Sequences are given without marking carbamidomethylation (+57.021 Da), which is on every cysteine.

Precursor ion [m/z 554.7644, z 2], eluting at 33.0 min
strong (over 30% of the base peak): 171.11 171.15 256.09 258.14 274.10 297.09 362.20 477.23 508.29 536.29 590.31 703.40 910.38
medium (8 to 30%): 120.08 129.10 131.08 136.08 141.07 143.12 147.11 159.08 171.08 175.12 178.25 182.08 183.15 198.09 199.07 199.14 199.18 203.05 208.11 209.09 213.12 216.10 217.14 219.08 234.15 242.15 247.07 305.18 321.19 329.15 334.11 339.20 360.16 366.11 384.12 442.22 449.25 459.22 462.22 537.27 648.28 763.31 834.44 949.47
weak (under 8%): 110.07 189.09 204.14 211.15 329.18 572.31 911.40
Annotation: Imm-F = 120.08, y1-H2O = 129.10, y1 = 147.11, a2 = 171.15, b2 = 199.14, y2-H2O = 258.14, y3-H2O = 329.18, y4 = 462.22, y6 = 648.28, y7 = 763.31, y8 = 910.38
What it could be:
1) VVFDADDAEK (0.99)
Modified residues: none
Elemental formula: C48H73N11O19
Error: +5.3 ppm
Share of listed intensity explained: 19%
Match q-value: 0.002
Order not fixed by the main ion series: A5-D6, D7-E9

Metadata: The biological material was derived from Moorella thermoacetica ATCC 39073. Conditions of this sample: strain: ATCC 39073. The proteins underwent trypsin digestion. Acquisition details: instrument Orbitrap Fusion Lumos, fragmentation HCD.